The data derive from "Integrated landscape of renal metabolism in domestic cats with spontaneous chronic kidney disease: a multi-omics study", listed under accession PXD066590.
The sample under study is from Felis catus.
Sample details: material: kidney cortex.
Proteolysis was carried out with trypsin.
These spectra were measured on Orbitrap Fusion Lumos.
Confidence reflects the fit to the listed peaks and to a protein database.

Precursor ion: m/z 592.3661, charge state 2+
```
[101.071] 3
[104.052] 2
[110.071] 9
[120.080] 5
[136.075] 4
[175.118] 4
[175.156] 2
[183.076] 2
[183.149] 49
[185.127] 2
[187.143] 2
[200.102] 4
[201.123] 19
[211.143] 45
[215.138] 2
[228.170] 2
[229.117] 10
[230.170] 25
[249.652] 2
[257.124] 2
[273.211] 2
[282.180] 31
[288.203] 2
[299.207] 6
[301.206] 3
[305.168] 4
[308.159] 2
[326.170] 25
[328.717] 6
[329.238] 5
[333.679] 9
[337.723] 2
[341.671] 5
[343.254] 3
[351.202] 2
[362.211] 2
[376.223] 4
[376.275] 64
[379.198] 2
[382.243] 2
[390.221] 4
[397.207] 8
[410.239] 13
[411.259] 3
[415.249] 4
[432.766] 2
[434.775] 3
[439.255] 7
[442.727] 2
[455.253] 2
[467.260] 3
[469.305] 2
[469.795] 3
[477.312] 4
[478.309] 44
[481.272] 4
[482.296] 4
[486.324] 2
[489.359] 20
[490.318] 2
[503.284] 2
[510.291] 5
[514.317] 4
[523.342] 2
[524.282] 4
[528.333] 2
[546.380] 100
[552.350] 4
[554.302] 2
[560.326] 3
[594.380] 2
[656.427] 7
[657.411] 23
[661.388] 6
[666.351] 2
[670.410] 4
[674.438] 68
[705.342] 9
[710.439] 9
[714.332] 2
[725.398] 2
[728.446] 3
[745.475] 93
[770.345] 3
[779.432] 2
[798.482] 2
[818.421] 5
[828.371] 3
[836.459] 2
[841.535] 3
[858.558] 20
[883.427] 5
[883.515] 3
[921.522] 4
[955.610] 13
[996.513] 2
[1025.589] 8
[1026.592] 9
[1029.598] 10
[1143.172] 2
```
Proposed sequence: DLPLAQGIK(tmt)
Confidence in the match: 0.99
Modifications: a TMT 6/10/11-plex tag on K9
From protein: aldehyde dehydrogenase (NAD(+)) (ALDH7A1, A0ABI7ZXA3)
Species: Felis catus
Observed mass: 1182.718 Da
Ions assigned:
* 101.07 = imm. Q
* 183.15 = int. LP-CO
* 185.13 = int. LA
* 200.10 = int. AQ
* 201.12 = a2
* 211.14 = int. LP
* 229.12 = b2
* 230.17 = whole tag
* 257.12 = int. AQG
* 282.18 = int. PLA
* 308.16 = b3-H2O
* 326.17 = b3
* 337.72 = y4^2
* 376.28 = y1
* 410.24 = int. PLAQ
* 411.26 = a4
* 439.26 = b4
* 467.26 = int. PLAQG
* 469.80 = y7-NH3^2
* 478.31 = y7^2
* 482.30 = a5
* 489.36 = y2
* 510.29 = b5
* 546.38 = y3
* 656.43 = y4-H2O
* 657.41 = y4-NH3
* 674.44 = y4
* 728.45 = y5-NH3
* 745.48 = y5
* 841.54 = y6-NH3
* 858.56 = y6
* 955.61 = y7